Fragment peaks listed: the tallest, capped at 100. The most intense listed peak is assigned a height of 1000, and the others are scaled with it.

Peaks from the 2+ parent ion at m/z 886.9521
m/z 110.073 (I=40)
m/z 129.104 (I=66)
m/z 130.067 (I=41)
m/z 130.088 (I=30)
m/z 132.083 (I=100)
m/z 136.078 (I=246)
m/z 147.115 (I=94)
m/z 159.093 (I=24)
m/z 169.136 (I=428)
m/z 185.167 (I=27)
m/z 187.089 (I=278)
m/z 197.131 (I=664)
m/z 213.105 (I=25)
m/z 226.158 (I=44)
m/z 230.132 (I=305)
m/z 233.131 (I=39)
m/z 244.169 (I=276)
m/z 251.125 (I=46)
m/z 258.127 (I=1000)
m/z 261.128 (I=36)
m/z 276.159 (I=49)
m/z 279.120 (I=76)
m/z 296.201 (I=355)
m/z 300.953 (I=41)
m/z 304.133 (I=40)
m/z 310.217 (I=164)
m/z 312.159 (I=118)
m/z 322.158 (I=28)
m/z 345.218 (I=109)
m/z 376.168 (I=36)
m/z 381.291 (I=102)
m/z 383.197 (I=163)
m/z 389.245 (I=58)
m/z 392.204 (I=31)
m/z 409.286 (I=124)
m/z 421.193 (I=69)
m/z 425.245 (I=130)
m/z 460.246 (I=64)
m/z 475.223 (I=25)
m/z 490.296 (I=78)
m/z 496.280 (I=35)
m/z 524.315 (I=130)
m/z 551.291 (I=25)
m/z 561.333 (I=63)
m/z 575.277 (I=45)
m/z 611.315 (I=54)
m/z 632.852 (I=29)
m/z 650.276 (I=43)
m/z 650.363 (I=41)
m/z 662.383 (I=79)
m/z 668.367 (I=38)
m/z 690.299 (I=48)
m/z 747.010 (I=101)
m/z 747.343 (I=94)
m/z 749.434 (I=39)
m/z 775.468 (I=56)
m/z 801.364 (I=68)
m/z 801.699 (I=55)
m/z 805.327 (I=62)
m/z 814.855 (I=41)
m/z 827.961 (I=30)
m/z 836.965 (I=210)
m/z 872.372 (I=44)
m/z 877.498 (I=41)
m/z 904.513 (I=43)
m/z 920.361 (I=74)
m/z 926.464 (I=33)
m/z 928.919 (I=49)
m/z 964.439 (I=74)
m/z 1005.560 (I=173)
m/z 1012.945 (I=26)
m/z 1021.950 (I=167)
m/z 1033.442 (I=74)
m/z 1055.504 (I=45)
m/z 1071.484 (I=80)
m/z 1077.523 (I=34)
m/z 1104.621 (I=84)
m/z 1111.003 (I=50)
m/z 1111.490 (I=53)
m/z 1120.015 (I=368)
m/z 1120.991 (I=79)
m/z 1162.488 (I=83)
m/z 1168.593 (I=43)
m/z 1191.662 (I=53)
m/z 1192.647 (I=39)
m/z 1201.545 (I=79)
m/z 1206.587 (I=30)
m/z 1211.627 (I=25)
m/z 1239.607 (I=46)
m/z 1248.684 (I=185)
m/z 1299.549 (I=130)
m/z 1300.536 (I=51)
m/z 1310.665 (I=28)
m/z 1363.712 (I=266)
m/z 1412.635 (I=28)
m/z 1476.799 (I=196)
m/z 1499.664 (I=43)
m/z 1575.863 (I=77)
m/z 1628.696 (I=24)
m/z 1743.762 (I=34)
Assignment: MFIAAALETGEYELSK
Match probability: 0.45
Could also be: MFIAAAIETGEYELSK, probability 0.45
These differ only by I and L, which have the same mass.
Annotation, taking the likeliest candidate:
136.078	immonium Y
147.115	y1
279.120	b2
129.104	y1-H2O
611.315	y11-H2O 2+
251.125	a2
1055.504	y9
1168.593	y10
926.464	y8
392.204	b3
130.088	y1-NH3
1310.665	y12
Probable second peptide in the scan: VPVIDGSVTELTATLEK/2 at m/z 886.50, with b2 197.131, y2 276.159, b3 296.201, y3 389.245, b4 409.286, y4 490.296, b5 524.315, y5 561.333, y6 662.383, b7 668.367, y7 775.468, y8 904.513, y9 1005.560, y11 1191.662, y12 1248.684, y13 1363.712, y14 1476.799, y15 1575.863

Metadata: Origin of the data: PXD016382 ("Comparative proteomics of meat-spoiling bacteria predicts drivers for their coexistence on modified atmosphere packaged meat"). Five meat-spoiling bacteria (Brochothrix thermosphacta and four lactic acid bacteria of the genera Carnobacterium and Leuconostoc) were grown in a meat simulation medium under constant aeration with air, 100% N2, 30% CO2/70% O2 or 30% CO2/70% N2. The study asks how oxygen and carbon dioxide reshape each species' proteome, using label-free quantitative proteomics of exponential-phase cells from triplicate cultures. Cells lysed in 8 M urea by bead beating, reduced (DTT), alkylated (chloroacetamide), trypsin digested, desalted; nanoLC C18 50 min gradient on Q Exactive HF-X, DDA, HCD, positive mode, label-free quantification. Conditions of this sample: material: bacterial cells; medium: meat simulation medium; time: exponential growth phase. Digestion enzyme: trypsin. Run on Q Exactive HF-X, fragmented with HCD.